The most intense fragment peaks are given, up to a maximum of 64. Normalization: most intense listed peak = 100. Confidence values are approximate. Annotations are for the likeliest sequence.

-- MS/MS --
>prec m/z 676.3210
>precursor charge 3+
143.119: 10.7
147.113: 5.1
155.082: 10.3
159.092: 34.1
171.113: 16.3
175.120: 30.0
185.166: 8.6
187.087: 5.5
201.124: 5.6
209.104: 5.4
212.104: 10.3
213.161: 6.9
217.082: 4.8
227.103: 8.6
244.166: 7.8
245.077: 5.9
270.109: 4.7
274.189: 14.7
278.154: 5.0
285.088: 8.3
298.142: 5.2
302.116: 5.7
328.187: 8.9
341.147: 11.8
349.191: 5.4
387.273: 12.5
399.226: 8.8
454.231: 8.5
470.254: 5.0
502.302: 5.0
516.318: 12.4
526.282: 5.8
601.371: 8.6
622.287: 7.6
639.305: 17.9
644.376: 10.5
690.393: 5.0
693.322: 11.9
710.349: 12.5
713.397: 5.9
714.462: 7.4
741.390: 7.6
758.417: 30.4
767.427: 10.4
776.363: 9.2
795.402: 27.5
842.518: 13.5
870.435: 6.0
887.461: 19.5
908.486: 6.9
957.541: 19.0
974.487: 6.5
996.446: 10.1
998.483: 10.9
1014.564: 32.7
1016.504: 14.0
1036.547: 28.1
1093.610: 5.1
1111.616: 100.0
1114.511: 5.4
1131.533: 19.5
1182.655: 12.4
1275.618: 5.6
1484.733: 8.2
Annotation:
175.120: y(1) +R
274.189: y(2) +V
387.273: y(3) +I
516.318: y(4) +E
644.376: y(5) +Q
758.417: y(6) +N
887.461: y(7) +E
1016.504: y(8) +E
1131.533: y(9) +D
212.104: b(2) +NP
341.147: b(3) +E
454.231: b(4) +I
710.349: b(7) +NAA
741.390: y(6)-NH3
870.435: y(7)-NH3
1114.511: y(9)-NH3
622.287: b(6)-NH3
693.322: b(7)-NH3
159.092: immonium W
Proposed peptide: NPEINAAWDEENQEIVR (99%)
Elemental formula: C86H131N25O32; Theoretical neutral mass: 2025.9392 Da; Share of listed intensity explained: 35%; Source protein: Dihydrolipoamide acetyltransferase component of pyruvate dehydrogenase complex (pdhC, A0ABY3Z3B4); Position in protein: 319-335; Neutral mass: 2025.941 Da

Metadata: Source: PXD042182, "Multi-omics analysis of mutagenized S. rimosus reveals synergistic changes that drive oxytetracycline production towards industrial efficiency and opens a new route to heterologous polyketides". This sample is of Streptomyces rimosus subsp. rimosus origin. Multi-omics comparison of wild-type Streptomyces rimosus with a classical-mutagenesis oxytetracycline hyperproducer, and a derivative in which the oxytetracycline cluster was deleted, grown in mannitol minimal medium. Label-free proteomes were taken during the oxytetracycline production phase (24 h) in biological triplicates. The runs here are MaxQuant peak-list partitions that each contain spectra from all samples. Proteolysis: trypsin. The mass spectrometer was Q Exactive HF. The software merged each recognised isotope cluster into one peak at charge 1.